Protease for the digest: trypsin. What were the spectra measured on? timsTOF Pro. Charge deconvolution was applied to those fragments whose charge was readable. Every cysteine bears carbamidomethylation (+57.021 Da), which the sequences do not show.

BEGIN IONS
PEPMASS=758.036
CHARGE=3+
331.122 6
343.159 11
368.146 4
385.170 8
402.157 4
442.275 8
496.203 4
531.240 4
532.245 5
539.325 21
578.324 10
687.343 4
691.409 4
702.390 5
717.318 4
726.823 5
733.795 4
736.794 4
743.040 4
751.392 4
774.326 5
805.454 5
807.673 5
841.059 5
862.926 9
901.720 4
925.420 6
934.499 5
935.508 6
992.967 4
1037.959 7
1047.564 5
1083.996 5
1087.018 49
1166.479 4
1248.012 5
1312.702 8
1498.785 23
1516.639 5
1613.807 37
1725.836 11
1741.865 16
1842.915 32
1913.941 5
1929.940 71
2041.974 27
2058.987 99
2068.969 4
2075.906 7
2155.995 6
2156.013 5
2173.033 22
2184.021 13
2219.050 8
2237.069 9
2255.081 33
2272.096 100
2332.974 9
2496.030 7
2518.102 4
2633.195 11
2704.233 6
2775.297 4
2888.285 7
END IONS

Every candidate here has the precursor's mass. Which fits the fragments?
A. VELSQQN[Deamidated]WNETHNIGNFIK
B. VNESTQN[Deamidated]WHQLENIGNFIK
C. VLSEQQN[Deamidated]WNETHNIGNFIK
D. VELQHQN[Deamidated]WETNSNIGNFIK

B, VNESTQN[Deamidated]WHQLENIGNFIK. Matched b and y ion counts: 5 for A, 16 for B, 5 for C and 5 for D.

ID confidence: 95%
Peak annotations:
343.16,b3
531.24,b5
578.32,y5
691.41,y6
774.33,b7
805.45,y7
862.93,y14-17^2
934.50,y8
1087.02,y18^2
1312.70,y11
1498.79,y12
1613.81,y13
1741.87,y14
1842.92,y15
1929.94,y16
2041.97,y17-17
2058.99,y17
2156.01,y18-17
2173.03,y18
2272.10,parent